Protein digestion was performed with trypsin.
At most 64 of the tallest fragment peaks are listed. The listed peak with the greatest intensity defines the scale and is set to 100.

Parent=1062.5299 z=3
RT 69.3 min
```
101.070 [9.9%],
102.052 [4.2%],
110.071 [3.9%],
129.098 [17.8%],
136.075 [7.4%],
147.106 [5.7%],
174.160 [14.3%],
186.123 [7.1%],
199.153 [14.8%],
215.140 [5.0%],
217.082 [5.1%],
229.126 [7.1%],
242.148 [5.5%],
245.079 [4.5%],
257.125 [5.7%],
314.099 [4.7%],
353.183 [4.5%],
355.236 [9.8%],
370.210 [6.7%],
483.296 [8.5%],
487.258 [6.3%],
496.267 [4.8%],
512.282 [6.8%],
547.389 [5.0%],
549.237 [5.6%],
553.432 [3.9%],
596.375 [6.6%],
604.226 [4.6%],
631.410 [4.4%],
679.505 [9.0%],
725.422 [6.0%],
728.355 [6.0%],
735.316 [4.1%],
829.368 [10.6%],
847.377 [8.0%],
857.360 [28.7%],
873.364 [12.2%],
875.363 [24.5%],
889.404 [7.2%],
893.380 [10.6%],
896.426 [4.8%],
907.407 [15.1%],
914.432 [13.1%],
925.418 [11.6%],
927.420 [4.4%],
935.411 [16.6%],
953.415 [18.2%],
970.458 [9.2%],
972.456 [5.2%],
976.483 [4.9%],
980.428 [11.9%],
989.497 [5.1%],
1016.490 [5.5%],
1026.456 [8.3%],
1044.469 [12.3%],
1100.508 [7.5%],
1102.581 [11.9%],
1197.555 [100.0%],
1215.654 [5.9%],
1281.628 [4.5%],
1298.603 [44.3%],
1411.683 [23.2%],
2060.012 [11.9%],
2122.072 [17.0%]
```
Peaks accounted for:
- 101.070: Imm-Q
- 110.071: Imm-H
- 136.075: Imm-Y
- 355.236: b3
- 370.210: int LQQ
- 483.296: b4
- 512.282: y4
- 596.375: b5
- 725.422: b6
- 728.355: y6
- 896.426: y7-H2O
- 914.432: y7
- 1100.508: y9
- 1102.581: b9
- 1197.555: y10
- 1215.654: b10
- 1298.603: y11
- 1411.683: y12
Possible identities:
1) ILQQLEVDYIDESEVLTPADWSEHIDK - 90%
Modifications: none; Elemental formula: C142H217N33O50; Monoisotopic mass: 3184.5452 Da; Precursor error: +7.1 ppm; Share of listed intensity explained: 40%; Backbone bonds with an ion: 13 of 26; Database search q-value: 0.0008; Observed mass: 3184.568 Da; Peptide ends: one end was not made by the enzyme